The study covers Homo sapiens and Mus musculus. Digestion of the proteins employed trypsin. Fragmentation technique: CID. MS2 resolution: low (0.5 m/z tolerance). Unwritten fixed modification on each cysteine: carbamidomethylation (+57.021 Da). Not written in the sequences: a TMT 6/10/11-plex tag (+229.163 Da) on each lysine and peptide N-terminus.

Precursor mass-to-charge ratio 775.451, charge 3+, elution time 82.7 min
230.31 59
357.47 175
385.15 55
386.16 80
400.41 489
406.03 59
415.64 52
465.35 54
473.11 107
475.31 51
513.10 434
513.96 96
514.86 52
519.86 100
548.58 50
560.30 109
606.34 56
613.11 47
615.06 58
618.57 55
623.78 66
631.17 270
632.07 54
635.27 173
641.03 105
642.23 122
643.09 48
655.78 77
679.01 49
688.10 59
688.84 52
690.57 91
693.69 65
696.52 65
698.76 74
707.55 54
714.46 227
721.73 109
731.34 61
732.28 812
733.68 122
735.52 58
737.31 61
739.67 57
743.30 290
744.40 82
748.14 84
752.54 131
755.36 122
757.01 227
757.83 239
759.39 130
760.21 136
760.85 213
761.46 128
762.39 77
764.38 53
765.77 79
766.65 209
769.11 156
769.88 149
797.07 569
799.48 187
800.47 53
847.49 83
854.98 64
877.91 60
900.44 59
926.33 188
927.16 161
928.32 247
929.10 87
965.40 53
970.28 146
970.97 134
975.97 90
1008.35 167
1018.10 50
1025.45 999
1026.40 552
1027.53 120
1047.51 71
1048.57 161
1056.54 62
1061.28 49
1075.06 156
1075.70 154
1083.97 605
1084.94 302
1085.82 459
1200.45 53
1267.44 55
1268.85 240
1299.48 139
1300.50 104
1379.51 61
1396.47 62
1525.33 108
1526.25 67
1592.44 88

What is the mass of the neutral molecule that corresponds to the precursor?
It is 2323.331 Da, since (m/z − 1.00728) × 3 gives that value.

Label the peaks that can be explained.
385.15 y3 +PIR
799.48 y5 +GK
400.41 y5(2+)
1025.45 y7 +PE
513.10 y7(2+)
606.34 y9(2+) +SV
635.27 y10(2+) +G
748.14 y12(2+) +VQ
797.07 y13(2+) +P
847.49 y14(2+) +T
926.33 y16(2+) +SA
975.97 y17(2+) +V
473.11 b3 +GSV
560.30 b4 +S
631.17 b5 +A
732.28 b6 +T
1056.54 b9 +PVQ
1200.45 b11 +GS
1299.48 b12 +V
970.28 b16(2+)
1075.70 b18(2+) +PI
1008.35 y7-NH3
613.11 b5-H2O
519.86 b9-H2O(2+)
928.32 y6 or b8
632.07 b5 isotope
800.47 y5 isotope
1026.40 y7 isotope
1300.50 b12 isotope

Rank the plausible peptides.
GSVSATPVQGSVPEGKPIR - 99%

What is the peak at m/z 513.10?
m/z 513.10 is due to y7(2+), that is, the last 7 residues (PEGKPIR), charge 2+.

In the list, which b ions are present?
b3, b4, b5, b6, b9, b11, b12, b16 and b18.

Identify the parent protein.
Arf-GAP domain and FG repeat-containing protein 2 (Agfg2, Q80WC7, Mus musculus), residues 159 to 177.